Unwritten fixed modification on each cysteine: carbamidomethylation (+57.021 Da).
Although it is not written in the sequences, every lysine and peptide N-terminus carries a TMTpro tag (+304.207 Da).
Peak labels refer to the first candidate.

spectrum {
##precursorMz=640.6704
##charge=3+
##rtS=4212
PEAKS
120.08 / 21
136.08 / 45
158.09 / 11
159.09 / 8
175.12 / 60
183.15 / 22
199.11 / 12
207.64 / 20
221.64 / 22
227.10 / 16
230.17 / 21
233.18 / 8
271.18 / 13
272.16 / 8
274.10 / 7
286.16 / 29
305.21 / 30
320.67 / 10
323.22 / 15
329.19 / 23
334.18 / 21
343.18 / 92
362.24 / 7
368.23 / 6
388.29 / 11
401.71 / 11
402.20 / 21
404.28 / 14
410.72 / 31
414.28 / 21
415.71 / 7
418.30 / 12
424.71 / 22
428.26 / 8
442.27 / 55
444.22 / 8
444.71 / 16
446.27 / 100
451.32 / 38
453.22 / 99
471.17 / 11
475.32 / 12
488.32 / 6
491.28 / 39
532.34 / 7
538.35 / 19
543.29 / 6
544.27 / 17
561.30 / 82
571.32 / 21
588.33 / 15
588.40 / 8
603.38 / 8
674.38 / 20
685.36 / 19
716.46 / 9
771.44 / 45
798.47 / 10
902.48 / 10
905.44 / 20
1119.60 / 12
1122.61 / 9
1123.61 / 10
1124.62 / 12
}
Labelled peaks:
y1 +R 175.12
y4 +GTL 446.27
y5 +N(+0.98) 561.30
y6 +L 674.38
y7 +P 771.44
y8 +M 902.48
b1 +H 442.27
b1++ 221.64
b2 +E 571.32
b2++ 286.16
b3 +N 685.36
b3++ 343.18
b4++ +Y 424.71
b5 +G 905.44
b5++ 453.22
y1-NH3 158.09
y2-NH3 271.18
y4-H2O 428.26
y5-H2O 543.29
y5-NH3 544.27
y6-NH3++ 329.19
b3-H2O++ 334.18
b4-H2O++ 415.71
b5-H2O++ 444.22
b5-NH3++ 444.71
a1 414.28
int N(+0.98)GT 274.10
imm Y 136.08
tag ion 305.21
Match: HENYGLMPLN(+0.98)GTLR - 99%
Modified residues: deamidation on N10 | Molecular formula: C78[13C]7H135N21[15N]2O25S | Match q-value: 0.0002 | Protein: Flavin-containing monooxygenase 3 (Fmo3, Q9EQ76) | Position in protein: 266-279 | Species: Rattus norvegicus

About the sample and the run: The sample was obtained from Rattus norvegicus. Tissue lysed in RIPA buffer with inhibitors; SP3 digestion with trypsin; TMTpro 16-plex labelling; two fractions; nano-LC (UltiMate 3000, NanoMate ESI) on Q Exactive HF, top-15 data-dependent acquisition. Conditions of this sample: strain: Wistar (RjHan:WI), male; material: liver; fraction: 2. The digesting enzyme was trypsin. Fragmentation by HCD; spectra measured on Q Exactive HF.